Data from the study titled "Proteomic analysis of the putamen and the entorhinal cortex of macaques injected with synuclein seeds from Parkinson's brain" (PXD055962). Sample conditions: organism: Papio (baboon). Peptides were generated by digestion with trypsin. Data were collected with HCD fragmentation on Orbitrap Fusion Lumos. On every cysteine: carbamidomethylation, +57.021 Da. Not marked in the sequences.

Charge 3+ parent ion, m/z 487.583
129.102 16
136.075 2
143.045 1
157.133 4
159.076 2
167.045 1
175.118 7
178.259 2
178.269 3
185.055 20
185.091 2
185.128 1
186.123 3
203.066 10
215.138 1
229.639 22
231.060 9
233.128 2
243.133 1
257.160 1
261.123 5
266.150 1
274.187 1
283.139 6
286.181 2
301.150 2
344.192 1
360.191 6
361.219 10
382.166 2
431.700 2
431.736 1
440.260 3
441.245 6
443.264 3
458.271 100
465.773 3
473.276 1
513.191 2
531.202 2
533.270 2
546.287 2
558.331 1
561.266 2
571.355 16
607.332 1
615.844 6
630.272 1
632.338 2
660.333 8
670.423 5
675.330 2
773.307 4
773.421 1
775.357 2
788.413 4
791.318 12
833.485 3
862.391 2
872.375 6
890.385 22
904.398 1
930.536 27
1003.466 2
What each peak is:
* 175.12 = y1+ +R
* 274.19 = y2+ +V
* 361.22 = y3+ +S
* 458.27 = y4+ +P
* 229.64 = y4++
* 571.36 = y5+ +L
* 286.18 = y5++
* 670.42 = y6+ +V
* 833.49 = y7+ +Y
* 930.54 = y8+ +P
* 465.77 = y8++
* 558.33 = y10++ +GK
* 615.84 = y11++ +N[+0.9840]
* 231.06 = b2+ +DD
* 531.20 = b5+ +N[+0.9840]GK
* 791.32 = b7+ +PY
* 890.39 = b8+ +V
* 1003.47 = b9+ +L
* 257.16 = y2-NH3+
* 344.19 = y3-NH3+
* 440.26 = y4-H2O+
* 441.25 = y4-NH3+
* 607.33 = y11-NH3++
* 513.19 = b5-H2O+
* 773.31 = b7-H2O+
* 872.38 = b8-H2O+
* 203.07 = a2+
* 862.39 = a8+
* 185.09 = int PS
* 186.12 = int GK
* 233.13 = int PY-CO
* 261.12 = int PY
* 301.15 = int N[+0.9840]GK
* 360.19 = int PYV
* 473.28 = int PYVL
* 136.08 = imm Y
Candidates, best first:
1. DDN[+0.9840]GKPYVLPSVR - 99%
Formula: C64H101N17O22 | Bonds covered: 10 of 12 | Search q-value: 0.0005 | Protein: Aspartate aminotransferase (GOT2, A0A096NJ44) | Position in protein: 69-81 | Order taken from the database: G4-K5